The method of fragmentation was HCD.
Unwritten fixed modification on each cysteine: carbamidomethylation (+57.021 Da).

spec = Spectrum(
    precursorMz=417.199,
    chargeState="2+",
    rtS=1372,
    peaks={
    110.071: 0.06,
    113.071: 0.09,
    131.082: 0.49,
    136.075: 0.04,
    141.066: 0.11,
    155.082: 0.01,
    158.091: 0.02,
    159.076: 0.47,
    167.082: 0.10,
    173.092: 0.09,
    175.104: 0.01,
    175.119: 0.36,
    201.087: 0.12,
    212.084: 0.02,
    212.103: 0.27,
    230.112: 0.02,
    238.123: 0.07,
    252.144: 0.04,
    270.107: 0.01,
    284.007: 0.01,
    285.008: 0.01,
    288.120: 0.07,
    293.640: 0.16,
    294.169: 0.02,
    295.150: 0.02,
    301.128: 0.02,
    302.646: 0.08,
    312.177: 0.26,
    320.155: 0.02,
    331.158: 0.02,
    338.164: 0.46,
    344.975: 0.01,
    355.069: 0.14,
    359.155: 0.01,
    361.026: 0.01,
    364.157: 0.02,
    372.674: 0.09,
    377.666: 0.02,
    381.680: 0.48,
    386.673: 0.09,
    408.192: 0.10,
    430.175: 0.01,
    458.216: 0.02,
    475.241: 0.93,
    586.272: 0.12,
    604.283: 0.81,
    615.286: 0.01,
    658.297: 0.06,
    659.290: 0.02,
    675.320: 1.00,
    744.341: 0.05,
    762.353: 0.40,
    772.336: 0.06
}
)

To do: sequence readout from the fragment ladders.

With a charge of 2+, the precursor at m/z 417.199 amounts to 832.383 Da as a neutral molecule.

y series, C-terminal residue first, counted from water plus a proton (19.018):
y1 175.119: +156.101 = R
y2 312.177: +137.058 = H
y3 475.241: +163.064 = Y
y4 604.283: +129.042 = E
y5 675.320: +71.037 = A
y6 762.353: +87.033 = S
Last y ion to whole peptide (MH+): 71.04 = A

Here is the b series, read from the N-terminus and starting from a proton (1.007):
b2 159.076: +158.069 = possibly A + S, or G + T (order not shown)
b3 230.112: +71.036 = A
b4 359.155: +129.043 = E
Remainder from the last b ion to MH+ minus water: 456.23 = a stretch that the mass alone does not identify

The matching peptide is ASAEYHR; 832.383 Da is its calculated mass.

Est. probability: 0.99
Assignments: 175.119 -> y1, 312.177 -> y2, 475.241 -> y3, 604.283 -> y4, 302.646 -> y4²⁺, 675.320 -> y5, 338.164 -> y5²⁺, 762.353 -> y6, 381.680 -> y6²⁺, 159.076 -> b2, 230.112 -> b3, 359.155 -> b4, 158.091 -> y1-NH3, 294.169 -> y2-H2O, 295.150 -> y2-NH3, 458.216 -> y3-NH3, 586.272 -> y4-H2O, 293.640 -> y4-H2O²⁺, 658.297 -> y5-NH3, 744.341 -> y6-H2O, 372.674 -> y6-H2O²⁺, 141.066 -> b2-H2O, 212.103 -> b3-H2O, 131.082 -> a2, 331.158 -> a4, 408.192 -> parent-H2O²⁺, 173.092 -> int(AE-CO), 201.087 -> int(AE), 270.107 -> int(SAE-H2O), 288.120 -> int(SAE), 301.128 -> int(YH), 430.175 -> int(EYH), 110.071 -> imm H, 136.075 -> imm Y